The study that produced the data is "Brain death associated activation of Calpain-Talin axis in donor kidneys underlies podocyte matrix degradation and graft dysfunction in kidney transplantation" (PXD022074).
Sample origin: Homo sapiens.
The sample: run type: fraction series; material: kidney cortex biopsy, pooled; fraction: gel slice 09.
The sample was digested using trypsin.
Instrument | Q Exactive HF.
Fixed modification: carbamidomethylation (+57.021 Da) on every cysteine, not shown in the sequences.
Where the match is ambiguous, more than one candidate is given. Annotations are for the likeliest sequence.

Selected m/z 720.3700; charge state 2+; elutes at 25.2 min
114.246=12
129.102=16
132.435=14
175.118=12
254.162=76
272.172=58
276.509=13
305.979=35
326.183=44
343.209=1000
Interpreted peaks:
175.12  y1 +R
272.17  y2 +P
343.21  y3 +A
254.16  y2-H2O
326.18  y3-NH3
Rank 1: FYKEMLAVDAPR [85%]; something else [15%]
Mods: none
Explained intensity: 93%
Protein match: Insulin-degrading enzyme (IDE, P14735)
Location: 939-950
Organism: Homo sapiens
Neutral mass: 1438.725 Da
Residues whose order the peaks leave open: F1-D9